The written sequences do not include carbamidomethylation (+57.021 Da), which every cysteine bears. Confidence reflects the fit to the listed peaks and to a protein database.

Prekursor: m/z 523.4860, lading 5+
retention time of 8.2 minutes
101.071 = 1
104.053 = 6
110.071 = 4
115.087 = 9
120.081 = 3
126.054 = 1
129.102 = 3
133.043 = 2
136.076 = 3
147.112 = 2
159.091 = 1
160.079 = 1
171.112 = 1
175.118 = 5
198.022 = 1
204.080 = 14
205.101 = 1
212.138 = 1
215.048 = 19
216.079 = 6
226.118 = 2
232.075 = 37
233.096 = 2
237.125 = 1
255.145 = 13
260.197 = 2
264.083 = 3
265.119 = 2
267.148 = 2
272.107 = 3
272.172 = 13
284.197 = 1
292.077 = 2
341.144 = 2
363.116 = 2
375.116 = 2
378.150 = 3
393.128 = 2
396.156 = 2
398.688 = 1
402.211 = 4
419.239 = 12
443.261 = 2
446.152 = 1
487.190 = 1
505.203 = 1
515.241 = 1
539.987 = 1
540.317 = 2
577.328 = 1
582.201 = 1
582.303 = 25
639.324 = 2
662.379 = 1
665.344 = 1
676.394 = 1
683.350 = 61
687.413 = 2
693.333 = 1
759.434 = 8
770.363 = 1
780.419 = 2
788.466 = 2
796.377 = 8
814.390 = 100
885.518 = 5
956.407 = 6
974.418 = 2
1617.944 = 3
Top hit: LGLPQDQDEPGLHLSKPTSSIRPK, fairly high
Modified residues: none
Monoisotopic mass: 2612.3922 Da
Share of listed intensity explained: 7%
Backbone bonds with an ion: 7 of 23
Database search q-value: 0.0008
Measured neutral mass: 2612.394 Da
Order not shown by the fragments: L1-G2, P4-E9, P10-K16, S19-P23
Assignments: 147.112 [y1], 687.413 [y6], 788.466 [y7], 885.518 [y8], 443.261 [y8++], 1617.944 [y15], 539.987 [y15+++], 171.112 [b2], 284.197 [b3], 129.102 [y1-H2O], 101.071 [immonium Q], 110.071 [immonium H], 540.317 [y15+++ iso1]

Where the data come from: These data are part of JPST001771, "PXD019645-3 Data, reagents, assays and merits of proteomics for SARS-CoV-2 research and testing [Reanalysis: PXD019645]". Conditions of this sample: material: cells. Digestion protease: trypsin. Instrument: Orbitrap Fusion Lumos.